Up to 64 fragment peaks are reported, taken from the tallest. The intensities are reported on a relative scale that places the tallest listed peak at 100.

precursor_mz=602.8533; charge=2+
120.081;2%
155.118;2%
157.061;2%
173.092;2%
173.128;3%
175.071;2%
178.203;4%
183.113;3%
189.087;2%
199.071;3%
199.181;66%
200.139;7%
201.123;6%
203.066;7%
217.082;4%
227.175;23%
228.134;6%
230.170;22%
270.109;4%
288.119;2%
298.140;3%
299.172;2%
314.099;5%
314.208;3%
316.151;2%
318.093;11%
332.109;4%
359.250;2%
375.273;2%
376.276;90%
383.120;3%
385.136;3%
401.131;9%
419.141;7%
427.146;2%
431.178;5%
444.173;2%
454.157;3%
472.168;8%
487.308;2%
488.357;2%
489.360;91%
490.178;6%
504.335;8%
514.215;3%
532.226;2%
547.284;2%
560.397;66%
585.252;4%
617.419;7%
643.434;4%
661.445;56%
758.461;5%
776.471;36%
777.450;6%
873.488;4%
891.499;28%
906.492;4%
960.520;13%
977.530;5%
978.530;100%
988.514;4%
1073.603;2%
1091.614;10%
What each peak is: 376.276 y1 | 489.360 y2 | 560.397 y3 | 661.445 y4 | 776.471 y5 | 891.499 y6 | 978.530 y7 | 1091.614 y8 | 227.175 b2 | 314.208 b3 | 359.250 y1-NH3 | 643.434 y4-H2O | 758.461 y5-H2O | 873.488 y6-H2O | 960.520 y7-H2O | 1073.603 y8-H2O | 199.181 a2 | 173.092 int(TA) | 173.128 int(LS-CO) | 175.071 int(SD-CO) | 183.113 int(LS-H2O) | 189.087 int(DT-CO) | 199.071 int(DT-H2O) | 201.123 int(LS) | 203.066 int(SD) | 217.082 int(DT) | 270.109 int(DTA-H2O) | 288.119 int(DTA) | 298.140 int(LSD-H2O) | 314.099 int(DDT-H2O) | 316.151 int(LSD) | 318.093 int(SDD) | 332.109 int(DDT) | 419.141 int(SDDT) | 431.178 int(LSDD) | 230.170 tag ion
Putative peptide: ILSDDTALK(tmt) (confident)
Precursor mass error: +0.6 ppm
Share of listed intensity explained: 86%
Bond coverage: 8 of 8
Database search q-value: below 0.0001
From protein: UV excision repair protein RAD23 homolog B (Rad23b, P54728)
Protein's organism: Mus musculus

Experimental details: Material from Mus musculus was analysed. The sample: run type: fraction series; material: liver; genotype: Hlcs floxed; time: 24 h fasted; tmt mix: eGFP-injected control and iCre-injected Hlcs liver knockout; fraction: 17. Cleavage enzyme: trypsin. Data were collected with HCD fragmentation on Orbitrap Fusion Lumos.